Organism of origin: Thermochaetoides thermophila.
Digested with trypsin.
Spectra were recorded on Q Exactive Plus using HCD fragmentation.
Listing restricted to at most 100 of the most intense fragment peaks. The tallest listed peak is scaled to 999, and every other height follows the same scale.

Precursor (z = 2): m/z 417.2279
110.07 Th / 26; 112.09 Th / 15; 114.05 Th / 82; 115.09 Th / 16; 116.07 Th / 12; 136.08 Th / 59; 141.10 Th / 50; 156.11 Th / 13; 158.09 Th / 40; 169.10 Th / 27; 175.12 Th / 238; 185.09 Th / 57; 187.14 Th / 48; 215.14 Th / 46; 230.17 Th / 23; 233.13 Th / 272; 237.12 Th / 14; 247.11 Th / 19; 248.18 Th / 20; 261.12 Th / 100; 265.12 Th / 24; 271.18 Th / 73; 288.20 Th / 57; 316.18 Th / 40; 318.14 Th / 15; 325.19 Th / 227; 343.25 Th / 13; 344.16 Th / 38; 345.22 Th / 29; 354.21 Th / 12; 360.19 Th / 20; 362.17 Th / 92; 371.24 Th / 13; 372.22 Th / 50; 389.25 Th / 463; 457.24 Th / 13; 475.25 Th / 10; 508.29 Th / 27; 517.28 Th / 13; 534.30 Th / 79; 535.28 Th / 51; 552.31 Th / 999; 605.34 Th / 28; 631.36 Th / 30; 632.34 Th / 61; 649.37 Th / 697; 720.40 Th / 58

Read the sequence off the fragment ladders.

Since the precursor at m/z 417.2279 has charge 2+, its neutral mass is 832.441 Da.

The y-ion series, read from the C-terminus, with a start of 19.018 (water plus a proton):
y1 175.12: +156.10 = R
y2 288.20: +113.08 = L/I
y3 389.25: +101.05 = T
y4 552.31: +163.06 = Y
y5 649.37: +97.06 = P
y6 720.40: +71.03 = A
Whole peptide (MH+) minus the last y ion: 113.05 = A with the terminal +42.01

The b ions, taken from the N-terminus, build up from a proton (1.007):
b1 114.05: +113.04 = A with the terminal +42.01
b2 185.09: +71.04 = A

Peptide match (ac)-AAPYTLR; calc. mass 832.444 Da. These steps cannot tell L from I.

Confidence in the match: 0.99
Assigned peaks:
552.31  y4
649.37  y5
389.25  y3
233.13  internal PY-CO
175.12  y1
325.19  y5^2
261.12  internal PY
362.17  internal PYT
114.05  b1
534.30  y4-H2O
271.18  y2-NH3
632.34  y5-NH3
136.08  imm(Y)
720.40  y6
288.20  y2
185.09  b2
535.28  y4-NH3
141.10  internal AP-CO
372.22  y3-NH3
187.14  internal TL-CO
215.14  internal TL
316.18  y5-H2O^2
158.09  y1-NH3
344.16  internal PYT-H2O
631.36  y5-H2O
169.10  internal AP
265.12  internal YT
247.11  internal YT-H2O
112.09  imm(R-NH3)
237.12  internal YT-CO
371.24  y3-H2O
475.25  internal PYTL